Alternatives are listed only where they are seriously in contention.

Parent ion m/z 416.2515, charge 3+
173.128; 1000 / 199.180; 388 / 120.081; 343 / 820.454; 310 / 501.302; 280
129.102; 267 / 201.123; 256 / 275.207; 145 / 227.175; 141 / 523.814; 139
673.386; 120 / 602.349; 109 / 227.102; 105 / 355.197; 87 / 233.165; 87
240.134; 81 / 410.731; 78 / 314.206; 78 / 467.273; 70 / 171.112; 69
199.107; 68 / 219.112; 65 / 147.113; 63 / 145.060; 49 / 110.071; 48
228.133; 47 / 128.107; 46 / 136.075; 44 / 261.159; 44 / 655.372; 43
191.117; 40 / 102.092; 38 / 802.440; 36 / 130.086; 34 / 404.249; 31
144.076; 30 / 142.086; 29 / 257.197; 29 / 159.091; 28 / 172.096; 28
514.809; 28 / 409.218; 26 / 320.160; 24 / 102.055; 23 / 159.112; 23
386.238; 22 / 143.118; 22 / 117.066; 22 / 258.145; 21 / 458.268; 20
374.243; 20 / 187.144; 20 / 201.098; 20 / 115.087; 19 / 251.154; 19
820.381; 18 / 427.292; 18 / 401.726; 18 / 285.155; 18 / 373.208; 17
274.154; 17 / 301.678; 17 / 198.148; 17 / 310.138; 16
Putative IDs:
#1 SLLIFATPEKK (very strong)
Chemical formula: C59H99N13O16 | Error: -0.5 ppm | Matched intensity: 88% | Bonds covered: 9 of 10 | Stretches of unproven order: S1-L2
What each peak is:
173.128; 1000 (a2) / 199.180; 388 (int LL-CO) / 120.081; 343 (immonium F) / 820.454; 310 (y7) / 501.302; 280 (y4)
129.102; 267 (y1-H2O) / 201.123; 256 (b2) / 275.207; 145 (y2) / 227.175; 141 (int LL) / 523.814; 139 (y9²⁺)
673.386; 120 (y6) / 602.349; 109 (y5) / 227.102; 105 (int PE) / 355.197; 87 (int PEK) / 233.165; 87 (int IF-CO)
240.134; 81 (int EK-H2O) / 410.731; 78 (y7²⁺) / 314.206; 78 (b3) / 467.273; 70 (y8²⁺) / 171.112; 69 (int TP-CO)
199.107; 68 (int TP) / 219.112; 65 (int FA) / 147.113; 63 (y1) / 145.060; 49 (unassigned) / 110.071; 48 (unassigned)
228.133; 47 (unassigned) / 128.107; 46 (unassigned) / 136.075; 44 (unassigned) / 261.159; 44 (int IF) / 655.372; 43 (y6-H2O)
191.117; 40 (int FA-CO) / 102.092; 38 (unassigned) / 802.440; 36 (y7-H2O) / 130.086; 34 (y1-NH3) / 404.249; 31 (y3)
144.076; 30 (unassigned) / 142.086; 29 (unassigned) / 257.197; 29 (y2-H2O) / 159.091; 28 (unassigned) / 172.096; 28 (unassigned)
514.809; 28 (y9-H2O²⁺) / 409.218; 26 (unassigned) / 320.160; 24 (int FAT) / 102.055; 23 (immonium E) / 159.112; 23 (unassigned)
386.238; 22 (y3-H2O) / 143.118; 22 (unassigned) / 117.066; 22 (unassigned) / 258.145; 21 (int EK) / 458.268; 20 (y8-H2O²⁺)
374.243; 20 (int LIF) / 187.144; 20 (unassigned) / 201.098; 20 (unassigned) / 115.087; 19 (unassigned) / 251.154; 19 (y4²⁺)
820.381; 18 (unassigned) / 427.292; 18 (b4) / 401.726; 18 (y7-H2O²⁺) / 285.155; 18 (unassigned) / 373.208; 17 (unassigned)
274.154; 17 (unassigned) / 301.678; 17 (y5²⁺) / 198.148; 17 (unassigned) / 310.138; 16 (unassigned)

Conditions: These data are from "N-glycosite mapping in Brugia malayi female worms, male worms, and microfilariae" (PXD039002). The sample derives from Brugia malayi. The sample: material: whole worms; time: adult male; treatment: PNGase F deglycosylation in 18O water; extract: total tryptic peptides (no enrichment). Protein digestion was performed with trypsin. The experiment used Q Exactive as its mass spectrometer.